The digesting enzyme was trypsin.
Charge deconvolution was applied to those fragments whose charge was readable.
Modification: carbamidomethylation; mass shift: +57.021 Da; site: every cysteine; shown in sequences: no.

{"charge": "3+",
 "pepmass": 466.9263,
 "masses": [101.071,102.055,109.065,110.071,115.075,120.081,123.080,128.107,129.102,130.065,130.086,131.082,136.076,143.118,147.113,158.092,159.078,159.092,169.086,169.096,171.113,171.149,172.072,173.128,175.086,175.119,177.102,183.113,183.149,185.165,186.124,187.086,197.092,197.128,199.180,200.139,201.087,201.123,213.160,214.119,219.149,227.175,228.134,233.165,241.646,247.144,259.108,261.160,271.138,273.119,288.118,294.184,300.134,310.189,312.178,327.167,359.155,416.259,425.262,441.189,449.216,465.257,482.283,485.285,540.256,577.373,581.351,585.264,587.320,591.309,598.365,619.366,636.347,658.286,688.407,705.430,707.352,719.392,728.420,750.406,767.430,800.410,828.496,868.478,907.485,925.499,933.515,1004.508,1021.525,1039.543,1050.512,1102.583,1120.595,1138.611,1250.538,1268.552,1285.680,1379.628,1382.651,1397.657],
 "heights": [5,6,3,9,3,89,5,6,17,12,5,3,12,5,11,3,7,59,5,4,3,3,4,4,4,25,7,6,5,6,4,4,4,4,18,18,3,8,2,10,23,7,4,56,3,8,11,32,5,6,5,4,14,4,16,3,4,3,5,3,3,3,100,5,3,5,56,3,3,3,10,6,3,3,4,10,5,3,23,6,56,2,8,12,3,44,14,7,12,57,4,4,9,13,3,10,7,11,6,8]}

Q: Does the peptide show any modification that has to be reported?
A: No, there is none to report.

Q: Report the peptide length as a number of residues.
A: It has 12 residues.

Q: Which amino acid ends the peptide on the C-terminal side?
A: R (arginine).

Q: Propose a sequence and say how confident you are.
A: IFVNGTWVGIHR (0.99)

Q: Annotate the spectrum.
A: 110.071 H immonium, 120.081 F immonium, 131.082 int(GT-28), 143.118 int(GI-28), 158.092 y(1)-17, 159.078 int(GT), 159.092 W immonium, 171.113 int(GI), 172.072 int(NG), 175.119 y(1), 186.124 int(VN-28), 214.119 int(VN), 219.149 int(FV-28), 233.165 a(2), 241.646 y(4)(2+), 247.144 int(FV), 261.160 b(2), 271.138 int(VNG), 273.119 int(NGT), 312.178 y(2), 425.262 y(3), 465.257 y(4)-17, 482.283 y(4), 581.351 y(5), 750.406 y(6)-17, 767.430 y(6), 800.410 b(7)-18, 868.478 y(7), 907.485 y(8)-18, 925.499 y(8), 1021.525 y(9)-18, 1039.543 y(9), 1120.595 y(10)-18, 1138.611 y(10), 1285.680 y(11)